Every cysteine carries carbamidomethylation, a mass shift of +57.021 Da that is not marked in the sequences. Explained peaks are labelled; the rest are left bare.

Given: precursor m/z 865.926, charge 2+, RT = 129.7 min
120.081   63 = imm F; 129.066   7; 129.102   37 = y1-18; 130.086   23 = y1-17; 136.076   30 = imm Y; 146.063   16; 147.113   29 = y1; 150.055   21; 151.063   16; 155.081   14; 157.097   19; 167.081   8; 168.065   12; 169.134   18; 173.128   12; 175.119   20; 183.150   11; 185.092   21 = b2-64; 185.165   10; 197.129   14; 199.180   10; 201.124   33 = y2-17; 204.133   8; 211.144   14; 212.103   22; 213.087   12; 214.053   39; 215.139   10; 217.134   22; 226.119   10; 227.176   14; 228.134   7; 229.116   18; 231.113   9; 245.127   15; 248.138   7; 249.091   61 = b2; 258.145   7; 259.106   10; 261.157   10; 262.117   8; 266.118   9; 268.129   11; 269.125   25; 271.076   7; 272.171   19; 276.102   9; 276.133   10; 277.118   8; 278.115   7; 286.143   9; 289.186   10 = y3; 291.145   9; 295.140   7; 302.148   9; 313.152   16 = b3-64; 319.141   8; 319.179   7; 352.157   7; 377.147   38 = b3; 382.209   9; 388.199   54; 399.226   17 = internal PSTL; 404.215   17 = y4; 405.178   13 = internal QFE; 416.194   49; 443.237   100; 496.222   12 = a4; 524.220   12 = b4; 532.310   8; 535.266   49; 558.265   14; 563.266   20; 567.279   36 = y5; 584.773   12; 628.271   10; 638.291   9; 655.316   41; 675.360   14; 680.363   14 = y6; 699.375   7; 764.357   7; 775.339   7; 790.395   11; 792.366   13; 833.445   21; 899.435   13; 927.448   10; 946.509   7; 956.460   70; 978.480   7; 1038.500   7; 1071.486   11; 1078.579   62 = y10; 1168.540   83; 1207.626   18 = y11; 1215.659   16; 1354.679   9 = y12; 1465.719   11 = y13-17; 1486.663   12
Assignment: TM(ox)QFEPSTLIYDAAK - high
Mods: oxidation on M2; Molecular formula: C77H119N17O26S; Calculated monoisotopic mass: 1729.8233 Da; Source protein: FERM domain-containing protein (tln-1, G5EGK1); Residues: 18-32; Observed mass: 1729.837 Da

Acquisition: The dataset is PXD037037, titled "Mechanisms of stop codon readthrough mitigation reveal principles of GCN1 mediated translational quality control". The study's record names Caenorhabditis elegans and Homo sapiens. Proteolysis: trypsin. For these measurements the instrument was Q Exactive HF and fragmentation was done by HCD.